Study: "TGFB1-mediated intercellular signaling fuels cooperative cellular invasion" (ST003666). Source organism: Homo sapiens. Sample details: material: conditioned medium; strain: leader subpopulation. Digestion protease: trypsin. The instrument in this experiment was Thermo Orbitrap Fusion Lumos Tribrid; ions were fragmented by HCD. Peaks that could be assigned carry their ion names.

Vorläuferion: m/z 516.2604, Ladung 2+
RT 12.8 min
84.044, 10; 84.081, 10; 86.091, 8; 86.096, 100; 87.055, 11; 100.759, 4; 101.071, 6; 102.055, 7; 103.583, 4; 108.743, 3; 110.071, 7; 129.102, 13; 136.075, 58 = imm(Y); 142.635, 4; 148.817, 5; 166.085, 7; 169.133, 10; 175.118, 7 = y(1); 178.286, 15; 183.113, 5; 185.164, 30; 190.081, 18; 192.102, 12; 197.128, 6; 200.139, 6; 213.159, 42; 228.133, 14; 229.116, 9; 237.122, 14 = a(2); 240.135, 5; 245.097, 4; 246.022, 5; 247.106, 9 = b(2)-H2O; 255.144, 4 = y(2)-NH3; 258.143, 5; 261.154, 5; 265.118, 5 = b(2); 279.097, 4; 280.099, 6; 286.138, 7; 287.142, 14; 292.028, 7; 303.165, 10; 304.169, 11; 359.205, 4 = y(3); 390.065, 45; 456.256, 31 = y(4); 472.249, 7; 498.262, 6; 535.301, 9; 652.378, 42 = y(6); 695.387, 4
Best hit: YTDPVPSPR - very strong, 99%
PTMs: none
Calculated mass: 1030.5084 Da
Precursor mass error: -2.0 ppm
Matched intensity: 25%
Bond coverage: 5 of 8
Protein: Semaphorin-4C (SEMA4C, Q9C0C4)
Residues: 358-366
Order not shown by the fragments: Y1-T2, P4-V5, S7-P8